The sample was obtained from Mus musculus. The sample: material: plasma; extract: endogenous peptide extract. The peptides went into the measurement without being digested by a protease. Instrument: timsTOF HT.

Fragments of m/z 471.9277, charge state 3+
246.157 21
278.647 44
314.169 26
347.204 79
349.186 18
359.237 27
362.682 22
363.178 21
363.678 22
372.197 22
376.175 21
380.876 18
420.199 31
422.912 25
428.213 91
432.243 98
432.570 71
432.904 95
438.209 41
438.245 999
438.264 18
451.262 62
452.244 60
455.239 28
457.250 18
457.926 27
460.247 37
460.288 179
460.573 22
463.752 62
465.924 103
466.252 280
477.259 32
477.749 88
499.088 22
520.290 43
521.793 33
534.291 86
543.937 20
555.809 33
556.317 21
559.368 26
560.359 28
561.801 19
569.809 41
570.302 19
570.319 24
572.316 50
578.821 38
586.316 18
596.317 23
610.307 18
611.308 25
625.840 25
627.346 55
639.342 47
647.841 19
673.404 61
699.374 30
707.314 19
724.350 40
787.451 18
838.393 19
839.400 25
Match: NRERANNVLART (0.99)
Modifications: none | Chemical formula: C56H100N24O19 | Calculated mass: 1412.7597 Da | Precursor mass error: +1.1 ppm | Share of listed intensity explained: 35% | Cleavages seen: 8 of 11 | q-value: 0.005 | Organism: Mus musculus | Order taken from the database: N1-R2, E3-R4, R11-T12
Fragment assignments: 278.647 -> b4++, 314.169 -> b5++, 347.204 -> y3, 362.682 -> b6-NH3++, 372.197 -> a3, 428.213 -> b7++, 460.288 -> y4, 465.924 -> precursor-H2O+++, 466.252 -> precursor-NH3+++, 477.749 -> b8++, 534.291 -> b9++, 569.809 -> b10++, 572.316 -> y10++, 610.307 -> b5-NH3, 639.342 -> b11-NH3++, 673.404 -> y6, 724.350 -> b6-NH3, 787.451 -> y7, 838.393 -> b7-NH3